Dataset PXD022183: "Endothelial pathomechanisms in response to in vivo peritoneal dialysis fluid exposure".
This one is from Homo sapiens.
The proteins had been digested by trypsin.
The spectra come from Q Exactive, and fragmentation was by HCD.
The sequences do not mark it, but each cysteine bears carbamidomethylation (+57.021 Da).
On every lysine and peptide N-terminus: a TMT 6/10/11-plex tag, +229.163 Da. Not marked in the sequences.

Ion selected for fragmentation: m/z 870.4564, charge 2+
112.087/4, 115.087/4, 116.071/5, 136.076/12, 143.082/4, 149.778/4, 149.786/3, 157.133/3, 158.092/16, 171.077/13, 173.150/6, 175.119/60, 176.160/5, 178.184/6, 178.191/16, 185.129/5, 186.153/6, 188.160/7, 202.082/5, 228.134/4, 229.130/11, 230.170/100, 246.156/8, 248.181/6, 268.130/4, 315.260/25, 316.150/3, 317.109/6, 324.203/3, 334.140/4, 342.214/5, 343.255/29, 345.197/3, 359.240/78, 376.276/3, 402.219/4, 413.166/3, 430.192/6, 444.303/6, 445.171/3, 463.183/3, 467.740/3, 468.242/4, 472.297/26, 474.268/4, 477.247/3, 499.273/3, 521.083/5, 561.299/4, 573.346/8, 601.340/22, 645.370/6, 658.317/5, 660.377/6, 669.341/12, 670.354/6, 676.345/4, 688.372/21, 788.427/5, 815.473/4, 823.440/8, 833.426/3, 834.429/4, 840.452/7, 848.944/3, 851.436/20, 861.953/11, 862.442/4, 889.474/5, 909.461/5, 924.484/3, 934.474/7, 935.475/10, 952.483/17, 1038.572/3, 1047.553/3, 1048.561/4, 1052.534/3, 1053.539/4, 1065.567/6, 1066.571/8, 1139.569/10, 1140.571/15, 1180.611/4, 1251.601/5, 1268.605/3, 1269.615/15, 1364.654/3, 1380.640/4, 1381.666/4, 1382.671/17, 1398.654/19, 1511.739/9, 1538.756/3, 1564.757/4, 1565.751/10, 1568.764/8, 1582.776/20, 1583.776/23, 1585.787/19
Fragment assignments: y1 175.119 | y2 246.156 | y3 359.240 | y4 474.268 | y5 561.299 | y7 788.427 | y8 889.474 | y9 1052.534 | y10 1139.569 | y11 1268.605 | b1 343.255 | b2 472.297 | b3 601.340 | b4 688.372 | b5 851.436 | b6 952.483 | b7 1065.567 | b10 1381.666 | y1-NH3 158.092 | y2-NH3 229.130 | y3-NH3 342.214 | y6-NH3 658.317 | y12-NH3 1380.640 | b5-H2O 833.426 | b6-H2O 934.474 | b7-H2O 1047.553 | b10-NH3 1364.654 | a1 315.260 | a2 444.303 | a3 573.346 | a4 660.377 | a5 823.440 | a6 924.484 | internal-LA-CO 157.133 | internal-LA 185.129 | internal-NS 202.082 | internal-LN 228.134 | internal-SDL 316.150 | internal-NSD 317.109 | internal-LNSD 430.192 | imm R-NH3 112.087 | imm Y 136.076 | whole tag 230.170 | b7-H2O 13C 1048.561 | y9 13C 1053.539
Candidate: LEESYTLNSDLAR
ID confidence: very strong, 99%
Elemental formula: C72[13C]4H123N18[15N]O27
Theoretical neutral mass: 1738.8940 Da
Mass error: +2.4 ppm
Intensity explained: 60%
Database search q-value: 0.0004
Source protein: Leukocyte elastase inhibitor (SERPINB1, P30740)
Protein positions: 278-290
Organism: Homo sapiens
Precursor neutral mass: 1738.898 Da
Residues whose order the peaks leave open: none